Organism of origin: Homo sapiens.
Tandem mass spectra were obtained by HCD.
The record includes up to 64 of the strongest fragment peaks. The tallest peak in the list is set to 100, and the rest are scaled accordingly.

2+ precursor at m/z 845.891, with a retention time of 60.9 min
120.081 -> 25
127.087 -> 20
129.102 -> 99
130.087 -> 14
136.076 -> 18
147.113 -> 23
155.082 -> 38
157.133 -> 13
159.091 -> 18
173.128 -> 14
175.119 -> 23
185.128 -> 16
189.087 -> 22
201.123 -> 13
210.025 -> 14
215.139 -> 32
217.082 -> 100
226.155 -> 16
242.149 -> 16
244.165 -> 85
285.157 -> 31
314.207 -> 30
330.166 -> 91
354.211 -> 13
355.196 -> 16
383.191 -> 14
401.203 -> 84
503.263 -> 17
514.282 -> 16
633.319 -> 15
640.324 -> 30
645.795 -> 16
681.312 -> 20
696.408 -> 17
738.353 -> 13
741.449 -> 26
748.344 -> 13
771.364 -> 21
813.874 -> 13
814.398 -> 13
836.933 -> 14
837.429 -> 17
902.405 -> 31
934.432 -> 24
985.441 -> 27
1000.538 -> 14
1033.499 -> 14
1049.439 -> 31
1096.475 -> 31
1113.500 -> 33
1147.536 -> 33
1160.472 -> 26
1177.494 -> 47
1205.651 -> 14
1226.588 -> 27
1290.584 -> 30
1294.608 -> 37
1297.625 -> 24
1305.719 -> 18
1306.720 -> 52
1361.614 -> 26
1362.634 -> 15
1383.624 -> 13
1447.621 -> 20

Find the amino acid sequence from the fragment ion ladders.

Precursor neutral mass is 1689.767 Da (m/z 845.891, charge state 2+).

y ions in order from the C-terminus, measured from water plus a proton (19.018):
y1 147.113: +128.095 = K
y2 244.165: +97.052 = P
y4 503.263: +259.098 = a gap that could be C(+57.02) + V, or M + Q
y5 640.324: +137.061 = H
y6 771.364: +131.040 = M
y7 902.405: +131.041 = M
y8 1049.439: +147.034 = M(+15.99)
y9 1177.494: +128.055 = Q
y10 1290.584: +113.090 = L/I
y11 1361.614: +71.030 = A
From the last y ion up to MH+: 329.16 = an open gap

The b series goes from the N-terminus, and its starting value is a proton (1.007):
b2 217.082: +216.075 = a gap that could be D + T, or E + S
b3 330.166: +113.084 = L/I
b4 401.203: +71.037 = A
b5 514.282: +113.079 = L/I
b ion 1447.621: +933.339 = an open gap
Going from the last b ion to the whole peptide (MH+ minus water): 225.14 = a gap that could be K + P

Reading, N- to C-terminus: [216.075]LALQM(ox)MMH[259.098]PK (unresolved stretches are given as masses). L stands for leucine or isoleucine, which have the same mass.

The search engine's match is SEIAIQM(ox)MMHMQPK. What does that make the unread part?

SE weighs 216.075, for the gap of 216.075.
MQ weighs 259.099, for the gap of 259.098.
The whole peptide comes to 1689.771 Da, against 1689.767 measured.

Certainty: probable
Assigned peaks:
129.10  y1-H2O
130.09  y1-NH3
147.11  y1
157.13  internal-IA-CO
185.13  internal-IA
189.09  a2
217.08  b2
226.16  y2-H2O
242.15  internal-IQ
244.17  y2
330.17  b3
354.21  y3-H2O
355.20  y3-NH3
383.19  b4-H2O
401.20  b4
503.26  y4
514.28  b5
640.32  y5
645.80  y10^2+
681.31  y11^2+
771.36  y6
902.41  y7
985.44  y8-CH4SO
1049.44  y8
1113.50  y9-CH4SO
1160.47  y9-NH3
1177.49  y9
1226.59  y10-CH4SO
1290.58  y10
1297.63  y11-CH4SO
1361.61  y11
1383.62  b12-CH4SO
1447.62  b12